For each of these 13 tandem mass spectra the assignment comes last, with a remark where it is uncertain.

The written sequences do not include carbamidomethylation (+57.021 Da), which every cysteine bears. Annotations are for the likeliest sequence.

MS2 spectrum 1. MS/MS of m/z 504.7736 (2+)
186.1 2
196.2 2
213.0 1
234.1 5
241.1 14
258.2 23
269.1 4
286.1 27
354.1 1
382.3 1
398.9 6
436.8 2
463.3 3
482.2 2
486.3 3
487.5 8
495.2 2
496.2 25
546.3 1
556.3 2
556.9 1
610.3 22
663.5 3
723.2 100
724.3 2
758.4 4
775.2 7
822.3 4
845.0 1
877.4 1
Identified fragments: 234.1 y2+ +SK | 463.3 y4+ +ND | 610.3 y5+ +F | 723.2 y6+ +I | 822.3 y7+ +V | 286.1 b2+ +WV | 398.9 b3+ +I | 546.3 b4+ +F | 775.2 b6+ +ND | 269.1 b2-NH3+ | 758.4 b6-NH3+ | 258.2 a2+ | 724.3 y6+ 13C
Suggested sequence: WVIFNDSK
Conf.: very high, 99%

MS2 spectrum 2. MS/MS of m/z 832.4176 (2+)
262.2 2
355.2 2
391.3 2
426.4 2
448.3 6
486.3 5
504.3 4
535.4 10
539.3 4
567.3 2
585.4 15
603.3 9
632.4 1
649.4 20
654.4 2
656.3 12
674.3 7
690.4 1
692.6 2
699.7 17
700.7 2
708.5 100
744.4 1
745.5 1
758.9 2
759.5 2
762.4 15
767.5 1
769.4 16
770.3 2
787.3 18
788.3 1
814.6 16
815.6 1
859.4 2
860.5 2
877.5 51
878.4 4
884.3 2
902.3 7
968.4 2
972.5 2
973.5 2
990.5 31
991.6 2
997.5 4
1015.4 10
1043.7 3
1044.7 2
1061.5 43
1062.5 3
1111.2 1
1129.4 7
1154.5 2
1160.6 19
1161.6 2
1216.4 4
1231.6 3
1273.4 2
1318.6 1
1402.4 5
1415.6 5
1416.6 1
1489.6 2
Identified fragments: 391.3 y3+ +ESR | 448.3 y4+ +G | 535.4 y5+ +S | 649.4 y6+ +N | 762.4 y7+ +L | 877.5 y8+ +D | 990.5 y9+ +I | 1061.5 y10+ +A | 1160.6 y11+ +V | 1231.6 y12+ +A | 1415.6 y14+ +PS | 708.5 y14++ | 504.3 b5+ | 603.3 b6+ +V | 674.3 b7+ +A | 787.3 b8+ +I | 902.3 b9+ +D | 1015.4 b10+ +L | 1129.4 b11+ +N | 1216.4 b12+ +S | 1402.4 b14+ +GE | 1489.6 b15+ +S | 973.5 y9-NH3+ | 1043.7 y10-H2O+ | 699.7 y14-H2O++ | 486.3 b5-H2O+ | 585.4 b6-H2O+ | 656.3 b7-H2O+ | 769.4 b8-H2O+ | 997.5 b10-H2O+ | 770.3 b8-H2O+ 13C | 788.3 b8+ 13C | 878.4 y8+ 13C | 991.6 y9+ 13C | 1044.7 y10-H2O+ 13C | 1062.5 y10+ 13C | 1161.6 y11+ 13C | 1416.6 y14+ 13C
Suggested sequence: FTPSAVAIDLNSGESR
Conf.: very high, 99%

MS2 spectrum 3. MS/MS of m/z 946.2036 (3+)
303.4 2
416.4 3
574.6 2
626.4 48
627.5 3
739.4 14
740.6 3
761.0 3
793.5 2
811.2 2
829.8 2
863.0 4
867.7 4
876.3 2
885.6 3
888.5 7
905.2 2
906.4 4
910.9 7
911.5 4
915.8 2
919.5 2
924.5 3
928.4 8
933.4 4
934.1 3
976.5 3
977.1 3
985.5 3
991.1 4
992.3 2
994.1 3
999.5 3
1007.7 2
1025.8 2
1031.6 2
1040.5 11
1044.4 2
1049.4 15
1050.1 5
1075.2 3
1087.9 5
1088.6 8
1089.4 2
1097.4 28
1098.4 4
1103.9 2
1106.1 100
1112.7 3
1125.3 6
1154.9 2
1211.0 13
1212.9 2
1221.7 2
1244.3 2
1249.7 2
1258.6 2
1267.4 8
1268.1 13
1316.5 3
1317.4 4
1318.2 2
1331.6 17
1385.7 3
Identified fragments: 416.4 y3+ +LQR | 626.4 y5+ +PL | 739.4 y6+ +L | 1112.7 y10+ | 761.0 y14++ | 863.0 b16++ | 985.5 b19++ +SAS | 1049.4 b20++ +Q | 1106.1 b21++ +L | 1211.0 b23++ +PL | 1268.1 b24++ +L | 1331.6 b25++ +Q | 1040.5 b20-H2O++ | 1097.4 b21-H2O++ | 627.5 y5+ 13C
Suggested sequence: TLGLLHQLNLNVSSFSSASQLPLLQR
Conf.: high, 90%

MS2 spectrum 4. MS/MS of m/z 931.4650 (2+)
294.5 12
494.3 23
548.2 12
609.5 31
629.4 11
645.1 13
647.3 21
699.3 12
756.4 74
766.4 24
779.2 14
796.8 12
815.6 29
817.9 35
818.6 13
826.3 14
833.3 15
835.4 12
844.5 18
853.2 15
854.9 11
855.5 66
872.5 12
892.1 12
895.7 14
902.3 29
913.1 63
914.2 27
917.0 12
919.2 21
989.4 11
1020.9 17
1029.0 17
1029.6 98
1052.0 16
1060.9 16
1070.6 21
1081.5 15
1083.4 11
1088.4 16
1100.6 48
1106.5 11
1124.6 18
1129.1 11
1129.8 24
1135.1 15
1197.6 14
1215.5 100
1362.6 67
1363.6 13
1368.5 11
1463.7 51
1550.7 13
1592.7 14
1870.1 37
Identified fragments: 494.3 y4+ | 609.5 y5+ +D | 756.4 y6+ +F | 855.5 y7+ +V | 1029.6 y9+ +SS | 1100.6 y10+ +A | 1215.5 y11+ +D | 1362.6 y12+ +F | 1463.7 y13+ +T | 1592.7 y14+ +E | 796.8 y14++ | 647.3 b6+ | 833.3 b8+ +DA | 1106.5 b11+ +SSV | 1368.5 b13+ +FD | 1197.6 y11-H2O+ | 844.5 y15-H2O++ | 629.4 b6-H2O+ | 902.3 b9-H2O+ | 989.4 b10-H2O+ | 1088.4 b11-H2O+ | 1550.7 b15-H2O+ | 1363.6 y12+ 13C
Suggested sequence: VGIETFDASSVFDSIFK
Conf.: very high, 99%

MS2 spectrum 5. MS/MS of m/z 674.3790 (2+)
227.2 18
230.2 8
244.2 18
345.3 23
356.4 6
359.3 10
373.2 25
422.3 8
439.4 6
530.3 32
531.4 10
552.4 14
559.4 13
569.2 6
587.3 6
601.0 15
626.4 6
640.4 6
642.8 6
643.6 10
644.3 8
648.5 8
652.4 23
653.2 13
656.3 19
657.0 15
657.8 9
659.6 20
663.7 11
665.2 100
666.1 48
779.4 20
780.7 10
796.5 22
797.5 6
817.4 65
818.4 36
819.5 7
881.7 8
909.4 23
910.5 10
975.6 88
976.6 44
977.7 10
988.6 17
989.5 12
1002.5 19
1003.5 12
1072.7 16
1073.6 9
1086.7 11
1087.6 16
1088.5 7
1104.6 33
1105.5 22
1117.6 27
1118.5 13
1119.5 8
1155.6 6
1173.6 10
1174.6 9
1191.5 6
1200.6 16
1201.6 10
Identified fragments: 552.4 y4+ | 779.4 y6+ +VQ | 975.6 y8+ +PV | 1104.6 y9+ +E | 244.2 b2+ +SR | 373.2 b3+ +E | 569.2 b5+ +PV | 796.5 b7+ +VQ | 909.4 b8+ +L | 1072.7 b9+ +Y | 1173.6 b10+ +T | 587.3 b10++ | 1087.6 y9-NH3+ | 227.2 b2-NH3+ | 1155.6 b10-H2O+ | 345.3 a3+ | 640.4 a6+ | 665.2 parent-H2O++ | 797.5 b7+ 13C | 910.5 b8+ 13C | 976.6 y8+ 13C | 1073.6 b9+ 13C | 1088.5 y9-NH3+ 13C | 1105.5 y9+ 13C | 1174.6 b10+ 13C
Suggested sequence: SREPVVQLYTR
Conf.: very high, 99%

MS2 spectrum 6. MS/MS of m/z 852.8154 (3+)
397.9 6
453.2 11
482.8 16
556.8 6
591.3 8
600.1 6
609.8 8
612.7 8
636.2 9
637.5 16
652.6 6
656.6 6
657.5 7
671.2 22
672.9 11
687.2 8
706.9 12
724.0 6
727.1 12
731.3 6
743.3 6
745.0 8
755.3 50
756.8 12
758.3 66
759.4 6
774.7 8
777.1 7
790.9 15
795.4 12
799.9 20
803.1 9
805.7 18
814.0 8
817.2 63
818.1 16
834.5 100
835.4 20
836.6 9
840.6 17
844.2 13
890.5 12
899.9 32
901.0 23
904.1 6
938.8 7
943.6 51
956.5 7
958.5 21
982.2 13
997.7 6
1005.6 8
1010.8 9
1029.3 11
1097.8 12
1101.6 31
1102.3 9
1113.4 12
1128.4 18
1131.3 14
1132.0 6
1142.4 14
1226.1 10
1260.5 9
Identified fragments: 758.3 y7+ | 958.5 y9+ +VT | 1029.3 y10+ +A | 1128.4 y11+ +V | 656.6 y13++ +PS | 943.6 y18++ | 1101.6 y22++ | 600.1 b7+ | 799.9 b17++ | 899.9 b19++ +VT | 1097.8 b23++ | 1113.4 b12-H2O+ | 755.3 b16-H2O++ | 790.9 b17-H2O++ | 840.6 b18-H2O++ | 1132.0 b24-H2O++ | 671.2 b8+ or b14++ | 759.4 y7+ 13C
Suggested sequence: IAAVASSAPYSLLPSVAVTPVAQSTR
Conf.: high, 90%

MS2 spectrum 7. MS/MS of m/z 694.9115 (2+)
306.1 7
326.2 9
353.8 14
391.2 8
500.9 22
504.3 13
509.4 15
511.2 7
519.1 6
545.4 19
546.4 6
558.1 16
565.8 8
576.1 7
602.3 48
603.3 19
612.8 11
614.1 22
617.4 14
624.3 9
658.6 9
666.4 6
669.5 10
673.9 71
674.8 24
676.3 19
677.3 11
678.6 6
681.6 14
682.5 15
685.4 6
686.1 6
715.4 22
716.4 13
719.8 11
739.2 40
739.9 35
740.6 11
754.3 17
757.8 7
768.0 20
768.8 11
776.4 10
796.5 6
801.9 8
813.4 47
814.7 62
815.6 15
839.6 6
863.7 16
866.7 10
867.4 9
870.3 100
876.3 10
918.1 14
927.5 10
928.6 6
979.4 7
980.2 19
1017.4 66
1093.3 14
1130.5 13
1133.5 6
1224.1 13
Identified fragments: 391.2 y3+ +LMK | 504.3 y4+ +L | 617.4 y5+ +L | 813.4 y7+ +PV | 870.3 y8+ +G | 1017.4 y9+ +F | 509.4 y9++ | 1130.5 y10+ +I | 565.8 y10++ | 519.1 b4+ | 576.1 b5+ +G | 796.5 y7-NH3+ | 558.1 b5-H2O+ | 754.3 b7-H2O+ | 867.4 b8-H2O+ | 1093.3 b10-H2O+
Suggested sequence: EEIFGPVLLLMK
Conf.: very high, 99%

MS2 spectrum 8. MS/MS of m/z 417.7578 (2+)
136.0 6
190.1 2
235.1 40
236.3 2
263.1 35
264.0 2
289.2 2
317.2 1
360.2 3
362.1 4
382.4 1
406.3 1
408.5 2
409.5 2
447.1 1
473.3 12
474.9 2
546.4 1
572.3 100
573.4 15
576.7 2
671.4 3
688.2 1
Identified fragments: 360.2 y4+ | 473.3 y5+ +L | 572.3 y6+ +V | 671.4 y7+ +V | 263.1 b2+ +YV | 362.1 b3+ +V | 235.1 a2+ | 573.4 y6+ 13C
Suggested sequence: YVVLAAAK
Conf.: very high, 99%

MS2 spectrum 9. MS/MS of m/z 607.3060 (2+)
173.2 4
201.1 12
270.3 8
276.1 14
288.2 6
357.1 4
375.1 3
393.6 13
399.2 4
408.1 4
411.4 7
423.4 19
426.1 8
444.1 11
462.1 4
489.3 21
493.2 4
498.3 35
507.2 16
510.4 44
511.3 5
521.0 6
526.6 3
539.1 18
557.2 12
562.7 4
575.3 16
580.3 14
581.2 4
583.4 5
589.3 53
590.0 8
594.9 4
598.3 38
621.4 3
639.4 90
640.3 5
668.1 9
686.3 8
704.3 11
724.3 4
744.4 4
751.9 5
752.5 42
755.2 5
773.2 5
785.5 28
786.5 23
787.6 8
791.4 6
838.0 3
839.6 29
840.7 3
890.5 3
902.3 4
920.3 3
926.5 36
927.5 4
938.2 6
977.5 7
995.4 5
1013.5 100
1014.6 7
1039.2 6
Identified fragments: 276.1 y2+ +TR | 423.4 y3+ +F | 510.4 y4+ +S | 639.4 y5+ +E | 752.5 y6+ +I | 839.6 y7+ +S | 926.5 y8+ +S | 1013.5 y9+ +S | 507.2 y9++ | 201.1 b2+ +SL | 288.2 b3+ +S | 375.1 b4+ +S | 462.1 b5+ +S | 575.3 b6+ +I | 704.3 b7+ +E | 791.4 b8+ +S | 621.4 y5-H2O+ | 995.4 y9-H2O+ | 270.3 b3-H2O+ | 357.1 b4-H2O+ | 444.1 b5-H2O+ | 557.2 b6-H2O+ | 686.3 b7-H2O+ | 173.2 a2+ | 598.3 parent-H2O++ | 511.3 y4+ 13C | 640.3 y5+ 13C | 840.7 y7+ 13C | 927.5 y8+ 13C | 1014.6 y9+ 13C
Suggested sequence: SLSSSIESFTR
Conf.: very high, 99%

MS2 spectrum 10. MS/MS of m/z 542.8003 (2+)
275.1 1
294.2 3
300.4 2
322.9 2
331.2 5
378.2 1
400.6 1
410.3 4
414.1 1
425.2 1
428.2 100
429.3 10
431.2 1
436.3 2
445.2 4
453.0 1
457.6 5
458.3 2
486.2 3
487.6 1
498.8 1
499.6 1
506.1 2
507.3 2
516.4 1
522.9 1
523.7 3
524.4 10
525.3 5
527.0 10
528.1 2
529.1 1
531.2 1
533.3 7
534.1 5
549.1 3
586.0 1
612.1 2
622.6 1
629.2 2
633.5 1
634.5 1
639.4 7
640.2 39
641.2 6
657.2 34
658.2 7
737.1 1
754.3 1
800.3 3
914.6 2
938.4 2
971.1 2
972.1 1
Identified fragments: 331.2 y3+ +PSK | 428.2 y4+ +P | 640.2 y6+ +VL | 800.3 y7+ +C | 457.6 y8++ +N | 486.2 y9++ +G | 445.2 b4+ | 657.2 b6+ +VL | 938.4 b9+ +PPS | 524.4 y5-NH3+ | 527.0 b5-NH3+ | 639.4 b6-H2O+ | 629.2 a6+ | 429.3 y4+ 13C | 528.1 b5-NH3+ 13C | 641.2 y6+ 13C | 658.2 b6+ 13C
Suggested sequence: IGNCVLPPSK
Conf.: very high, 99%

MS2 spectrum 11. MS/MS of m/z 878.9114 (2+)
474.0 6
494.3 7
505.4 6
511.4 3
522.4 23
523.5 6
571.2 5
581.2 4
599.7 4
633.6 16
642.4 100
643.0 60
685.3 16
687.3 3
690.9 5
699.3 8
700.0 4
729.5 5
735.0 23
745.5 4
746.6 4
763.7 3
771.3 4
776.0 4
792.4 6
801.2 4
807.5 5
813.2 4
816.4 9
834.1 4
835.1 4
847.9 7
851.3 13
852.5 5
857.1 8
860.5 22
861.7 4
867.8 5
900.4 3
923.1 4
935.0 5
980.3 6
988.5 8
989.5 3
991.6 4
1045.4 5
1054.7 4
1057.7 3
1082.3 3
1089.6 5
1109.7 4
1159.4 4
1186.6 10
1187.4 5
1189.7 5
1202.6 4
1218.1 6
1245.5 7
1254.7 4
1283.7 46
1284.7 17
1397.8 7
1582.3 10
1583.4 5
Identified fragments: 522.4 y4+ | 685.3 y5+ +Y | 816.4 y6+ +M | 988.5 y8+ +TA | 1089.6 y9+ +T | 1186.6 y10+ +P | 1283.7 y11+ +P | 642.4 y11++ | 1397.8 y12+ +N | 735.0 y13++ +A | 474.0 b4+ | 571.2 b5+ +P | 505.4 y4-NH3+ | 523.5 y4+ 13C | 989.5 y8+ 13C | 1187.4 y10+ 13C | 1284.7 y11+ 13C
Suggested sequence: [Acetyl]-MDANPPTTAMYPLHR
Conf.: very high, 99%

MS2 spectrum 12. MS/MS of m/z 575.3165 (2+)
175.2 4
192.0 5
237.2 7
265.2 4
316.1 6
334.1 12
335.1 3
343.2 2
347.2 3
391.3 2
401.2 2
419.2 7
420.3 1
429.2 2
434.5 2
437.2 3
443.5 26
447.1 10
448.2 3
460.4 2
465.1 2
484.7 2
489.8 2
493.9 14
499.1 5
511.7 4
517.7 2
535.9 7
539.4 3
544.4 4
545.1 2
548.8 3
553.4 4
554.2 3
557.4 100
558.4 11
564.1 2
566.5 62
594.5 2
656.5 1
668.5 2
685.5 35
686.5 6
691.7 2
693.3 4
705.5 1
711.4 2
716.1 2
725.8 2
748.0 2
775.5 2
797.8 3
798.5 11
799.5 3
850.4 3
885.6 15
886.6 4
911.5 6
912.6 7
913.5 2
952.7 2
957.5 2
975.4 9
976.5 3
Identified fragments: 175.2 y1+ +R | 347.2 y3+ +GD | 460.4 y4+ +L | 557.4 y5+ +P | 685.5 y6+ +K | 343.2 y6++ | 798.5 y7+ +L | 885.6 y8+ +S | 443.5 y8++ | 493.9 y9++ +T | 265.2 b2+ +YT | 975.4 b9+ | 539.4 y5-H2O+ | 668.5 y6-NH3+ | 957.5 b9-H2O+ | 237.2 a2+ | 437.2 a4+ | 775.5 a7+ | 334.1 b3-H2O+ or y6-H2O++ | 566.5 parent-H2O++ | 558.4 y5+ 13C | 686.5 y6+ 13C | 799.5 y7+ 13C | 886.6 y8+ 13C | 976.5 b9+ 13C
Suggested sequence: YTSLKPLGDR
Conf.: low, 50%
Also possible: YTSIKPLGDR (low, 50%)
The I/L forms fit the peaks equally well.

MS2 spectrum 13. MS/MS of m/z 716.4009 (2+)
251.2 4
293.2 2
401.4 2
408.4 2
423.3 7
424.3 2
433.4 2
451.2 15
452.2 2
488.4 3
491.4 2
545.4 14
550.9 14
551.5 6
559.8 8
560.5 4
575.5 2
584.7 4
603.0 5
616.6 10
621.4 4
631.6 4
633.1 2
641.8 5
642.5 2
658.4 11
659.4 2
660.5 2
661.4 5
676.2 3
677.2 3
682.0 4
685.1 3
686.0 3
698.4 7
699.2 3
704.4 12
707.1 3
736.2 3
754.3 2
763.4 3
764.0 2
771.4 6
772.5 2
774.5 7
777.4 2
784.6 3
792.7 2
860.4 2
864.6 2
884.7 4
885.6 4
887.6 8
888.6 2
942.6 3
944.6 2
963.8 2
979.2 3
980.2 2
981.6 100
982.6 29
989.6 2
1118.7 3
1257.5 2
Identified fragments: 488.4 y4+ | 545.4 y5+ +G | 658.4 y6+ +L | 771.4 y7+ +L | 884.7 y8+ +L | 981.6 y9+ +P | 1118.7 y10+ +H | 559.8 y10++ | 616.6 y11++ +L | 451.2 b4+ | 661.4 b6+ +PL | 774.5 b7+ +L | 887.6 b8+ +L | 944.6 b9+ +G | 550.9 y10-H2O++ | 423.3 a4+ | 452.2 b4+ 13C | 659.4 y6+ 13C | 772.5 y7+ 13C | 888.6 b8+ 13C | 982.6 y9+ 13C
Suggested sequence: AELHPLLLGSPER
Conf.: very high, 99%

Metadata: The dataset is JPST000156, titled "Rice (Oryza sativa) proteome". Species sampled: Oryza sativa. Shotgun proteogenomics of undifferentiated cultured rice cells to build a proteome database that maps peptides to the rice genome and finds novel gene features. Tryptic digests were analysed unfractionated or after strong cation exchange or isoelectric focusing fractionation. The proteins underwent trypsin digestion. Recorded on LTQ Orbitrap. MS2 resolution: low (0.5 m/z tolerance).